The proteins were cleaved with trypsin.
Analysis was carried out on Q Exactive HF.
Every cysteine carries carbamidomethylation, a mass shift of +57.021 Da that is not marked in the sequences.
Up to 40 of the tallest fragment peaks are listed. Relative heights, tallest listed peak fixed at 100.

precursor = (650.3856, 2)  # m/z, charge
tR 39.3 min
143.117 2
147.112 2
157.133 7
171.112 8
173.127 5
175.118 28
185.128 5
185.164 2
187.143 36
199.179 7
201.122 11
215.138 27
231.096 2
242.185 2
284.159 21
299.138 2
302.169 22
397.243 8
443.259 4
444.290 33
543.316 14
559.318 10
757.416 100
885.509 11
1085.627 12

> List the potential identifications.
TISLKPTDGLVR
How sure: 99%

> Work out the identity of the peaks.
{"143.117": "internal GL-CO", "171.112": "internal GL", "173.127": "internal IS-CO", "175.118": "y1", "187.143": "a2", "201.122": "internal IS", "215.138": "b2", "242.185": "internal LK", "284.159": "b3-H2O", "302.169": "b3", "397.243": "b4-H2O", "443.259": "y8 2+", "444.290": "y4", "543.316": "y10 2+", "559.318": "y5", "757.416": "y7", "885.509": "y8", "1085.627": "y10"}